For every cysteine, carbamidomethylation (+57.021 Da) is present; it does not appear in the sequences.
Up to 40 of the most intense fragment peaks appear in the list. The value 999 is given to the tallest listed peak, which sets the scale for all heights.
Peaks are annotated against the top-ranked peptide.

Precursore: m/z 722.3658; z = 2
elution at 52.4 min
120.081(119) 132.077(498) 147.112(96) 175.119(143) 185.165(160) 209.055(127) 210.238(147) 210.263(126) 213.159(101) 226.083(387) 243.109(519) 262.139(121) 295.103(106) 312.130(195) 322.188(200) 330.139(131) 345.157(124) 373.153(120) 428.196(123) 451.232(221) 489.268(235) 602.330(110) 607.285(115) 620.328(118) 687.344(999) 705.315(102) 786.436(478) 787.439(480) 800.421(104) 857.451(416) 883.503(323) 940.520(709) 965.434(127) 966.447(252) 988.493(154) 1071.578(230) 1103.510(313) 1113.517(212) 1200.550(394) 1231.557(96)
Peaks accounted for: y1 175.119, y7 687.344, y8 800.421, y9 857.451, y10 988.493, y11 1103.510, y12 1231.557, b2 213.159, y12-H2O++ 607.285, a2 185.165
Proposed peptides: {"VLQDMGLPTGAEGR": "high, 90%"}
Modified residues: none
Calculated mass: 1442.7188 Da
Precursor error: -1.2 ppm
Matched intensity: 27%
Precursor neutral mass: 1442.717 Da

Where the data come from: Derived from Homo sapiens. enzyme=trypsin. The instrument was LTQ Orbitrap, and the fragmentation method was HCD.